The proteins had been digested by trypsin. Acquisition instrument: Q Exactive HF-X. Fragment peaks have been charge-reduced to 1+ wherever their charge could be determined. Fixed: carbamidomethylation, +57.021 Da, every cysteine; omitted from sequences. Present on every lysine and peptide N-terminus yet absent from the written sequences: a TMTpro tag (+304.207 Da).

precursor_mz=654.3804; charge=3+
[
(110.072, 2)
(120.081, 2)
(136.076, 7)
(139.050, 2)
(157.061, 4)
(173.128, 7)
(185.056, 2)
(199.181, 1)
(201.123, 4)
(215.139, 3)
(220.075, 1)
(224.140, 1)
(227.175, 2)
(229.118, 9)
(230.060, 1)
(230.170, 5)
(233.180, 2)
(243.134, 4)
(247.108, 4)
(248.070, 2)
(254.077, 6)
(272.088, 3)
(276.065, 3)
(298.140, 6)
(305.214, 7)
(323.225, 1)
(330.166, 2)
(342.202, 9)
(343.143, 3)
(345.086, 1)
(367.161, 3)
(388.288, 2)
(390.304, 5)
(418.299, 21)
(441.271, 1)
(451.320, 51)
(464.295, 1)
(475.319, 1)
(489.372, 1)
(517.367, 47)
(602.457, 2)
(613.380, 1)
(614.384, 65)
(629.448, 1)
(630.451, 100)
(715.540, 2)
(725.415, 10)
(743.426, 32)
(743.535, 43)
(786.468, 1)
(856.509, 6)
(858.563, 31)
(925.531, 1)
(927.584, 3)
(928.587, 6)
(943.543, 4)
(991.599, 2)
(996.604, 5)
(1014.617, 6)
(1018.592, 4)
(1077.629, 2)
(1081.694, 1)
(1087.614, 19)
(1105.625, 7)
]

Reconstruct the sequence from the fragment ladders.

Charge 3+ and m/z 654.3804 put the neutral mass of the precursor at 1960.119 Da.

y series | from C-terminus | start H2O + H+ (19.018):
y1 451.320: +432.302 = K(+304.21)
y2 614.384: +163.064 = Y
y3 743.426: +129.042 = E
y4 856.509: +113.083 = L/I
y5 943.543: +87.034 = S
The last y ion falls 1017.58 short of MH+, which corresponds to unidentified residues

For the b series, read from the N-terminus and start from a proton (1.007):
b1 418.299: +417.292 = L/I with the terminal +304.21
b2 517.367: +99.068 = V
b3 630.451: +113.084 = L/I
b4 743.535: +113.084 = L/I
b5 858.563: +115.028 = D
b6 1018.592: +160.029 = C(+57.02)
b7 1105.625: +87.033 = S

We match the spectrum to IVLLDCSLEYK, calculated mass 1960.120 Da. Telling L from I takes more than these masses.

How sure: 0.99
What each peak is:
ion	m/z
y1	451.320
y2	614.384
y3	743.426
y4	856.509
y5	943.543
b1	418.299
b2	517.367
b3	630.451
b4	743.535
b5	858.563
b6	1018.592
b7	1105.625
y3-H2O	725.415
y5-H2O	925.531
b7-H2O	1087.614
a1	390.304
a2	489.372
a3	602.457
a4	715.540
a7	1077.629
int(SL-CO)	173.128
int(LL-CO)	199.181
int(SL)	201.123
int(LE-CO)	215.139
int(CS-CO)	220.075
int(LL)	227.175
int(LD)	229.118
int(CS-H2O)	230.060
int(LE)	243.134
int(CS)	248.070
int(DC)	276.065
int(SLE)	330.166
int(LLD)	342.202
int(VLLD)	441.271
Imm-Y	136.076
tag ion	305.214